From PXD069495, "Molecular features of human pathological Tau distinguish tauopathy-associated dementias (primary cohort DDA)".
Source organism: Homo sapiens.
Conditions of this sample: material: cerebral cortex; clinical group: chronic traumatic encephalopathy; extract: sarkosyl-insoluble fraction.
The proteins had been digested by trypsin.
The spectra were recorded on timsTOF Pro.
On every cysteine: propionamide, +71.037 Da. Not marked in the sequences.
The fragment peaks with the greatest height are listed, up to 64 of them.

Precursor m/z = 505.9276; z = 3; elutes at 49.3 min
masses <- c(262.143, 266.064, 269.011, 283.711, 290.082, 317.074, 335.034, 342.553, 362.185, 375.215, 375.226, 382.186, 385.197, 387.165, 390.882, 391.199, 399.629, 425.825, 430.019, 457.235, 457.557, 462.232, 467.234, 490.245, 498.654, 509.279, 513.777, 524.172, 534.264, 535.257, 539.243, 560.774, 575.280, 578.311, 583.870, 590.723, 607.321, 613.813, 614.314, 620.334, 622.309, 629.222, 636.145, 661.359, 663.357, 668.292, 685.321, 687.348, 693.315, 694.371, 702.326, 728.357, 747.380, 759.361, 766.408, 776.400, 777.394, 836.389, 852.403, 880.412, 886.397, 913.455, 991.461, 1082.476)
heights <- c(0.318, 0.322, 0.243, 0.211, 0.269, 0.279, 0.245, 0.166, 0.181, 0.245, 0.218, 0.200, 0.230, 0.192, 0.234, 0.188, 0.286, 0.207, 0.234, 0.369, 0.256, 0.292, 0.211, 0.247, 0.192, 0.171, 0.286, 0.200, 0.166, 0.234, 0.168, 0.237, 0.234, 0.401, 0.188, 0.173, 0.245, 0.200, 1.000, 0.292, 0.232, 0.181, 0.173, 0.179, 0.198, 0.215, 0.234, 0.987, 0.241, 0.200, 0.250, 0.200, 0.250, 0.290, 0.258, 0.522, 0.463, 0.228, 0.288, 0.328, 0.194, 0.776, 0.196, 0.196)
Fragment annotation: 687.348: y11^2+, 913.455: y7, 776.400: y6, 457.235: y7^2+, 262.143: y2, 759.361: y6-17, 513.777: y8^2+, 685.321: b12^2+, 836.389: b8-18, 375.226: y3, 613.813: y10^2+, 539.243: int. LHNC
Call: AAFAELHNCIIDK - high, 99%
Theoretical neutral mass: 1514.7551 Da | Precursor mass error: +3.8 ppm | Backbone bonds with an ion: 8 of 12 | Source protein: SPATS2-like protein (SPATS2L, Q9NUQ6) | Order not shown by the fragments: A4-E5, N8-I10